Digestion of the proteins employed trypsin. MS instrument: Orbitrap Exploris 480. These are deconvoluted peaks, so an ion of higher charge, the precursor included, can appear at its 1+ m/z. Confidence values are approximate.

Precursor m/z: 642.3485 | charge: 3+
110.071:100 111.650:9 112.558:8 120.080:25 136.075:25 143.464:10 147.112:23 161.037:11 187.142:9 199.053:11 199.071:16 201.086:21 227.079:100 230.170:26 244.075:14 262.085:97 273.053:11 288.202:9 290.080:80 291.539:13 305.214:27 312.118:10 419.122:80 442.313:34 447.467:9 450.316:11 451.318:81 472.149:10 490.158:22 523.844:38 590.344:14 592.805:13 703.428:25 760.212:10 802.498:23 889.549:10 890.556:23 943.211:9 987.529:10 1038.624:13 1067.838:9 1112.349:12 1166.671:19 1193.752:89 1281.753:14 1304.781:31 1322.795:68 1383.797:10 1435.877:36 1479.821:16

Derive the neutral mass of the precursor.
Using (m/z − 1.00728) × 3, the mass is 1924.024 Da.

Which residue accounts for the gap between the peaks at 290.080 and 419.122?
Peak-to-peak difference 129.042; matches glutamate (E), residue mass 129.043.

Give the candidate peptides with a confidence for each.
  C[Carbamidomethyl]EEALEFYK[TMTpro]K[TMTpro]: 0.99

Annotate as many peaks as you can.
451.318 y1 | 442.313 y2 2+ | 523.844 y3 2+ | 1193.752 y4 | 1322.795 y5 | 1435.877 y6 | 290.080 b2 | 419.122 b3 | 490.158 b4 | 1304.781 y5-H2O | 472.149 b4-H2O | 262.085 a2 | 201.086 int(EA) | 120.080 Imm-F | 136.075 Imm-Y | 305.214 whole tag

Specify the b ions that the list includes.
b2, b3 and b4.